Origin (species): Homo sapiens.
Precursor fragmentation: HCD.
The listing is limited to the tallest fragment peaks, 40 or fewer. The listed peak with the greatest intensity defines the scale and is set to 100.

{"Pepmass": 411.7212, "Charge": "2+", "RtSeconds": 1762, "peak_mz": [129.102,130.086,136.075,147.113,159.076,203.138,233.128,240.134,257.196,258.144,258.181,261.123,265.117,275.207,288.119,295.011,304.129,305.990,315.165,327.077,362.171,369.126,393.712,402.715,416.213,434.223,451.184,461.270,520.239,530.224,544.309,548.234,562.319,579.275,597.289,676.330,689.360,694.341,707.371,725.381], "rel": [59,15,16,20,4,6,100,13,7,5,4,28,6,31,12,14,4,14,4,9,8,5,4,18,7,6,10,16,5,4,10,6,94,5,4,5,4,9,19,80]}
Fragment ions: 147.113 y1 +K | 275.207 y2 +K | 461.270 y4 +GE | 562.319 y5 +T | 725.381 y6 +Y | 261.123 b2 +PY | 362.171 b3 +T | 548.234 b5 +GE | 676.330 b6 +K | 129.102 y1-H2O | 130.086 y1-NH3 | 257.196 y2-H2O | 258.181 y2-NH3 | 544.309 y5-H2O | 707.371 y6-H2O | 530.224 b5-H2O | 233.128 a2 | 520.239 a5 | 402.715 precursor-H2O²⁺ | 159.076 int TG | 240.134 int EK-H2O | 258.144 int EK | 265.117 int YT | 288.119 int TGE | 315.165 int GEK | 416.213 int TGEK | 451.184 int YTGE | 136.075 immonium Y
Ranked matches:
  PYTGEKK (confidence 98%)
PTMs: none
Formula: C37H59N9O12
Matched intensity: 88%
Cleavages seen: 5 of 6
Taxon: Homo sapiens
Residues whose order the peaks leave open: G4-E5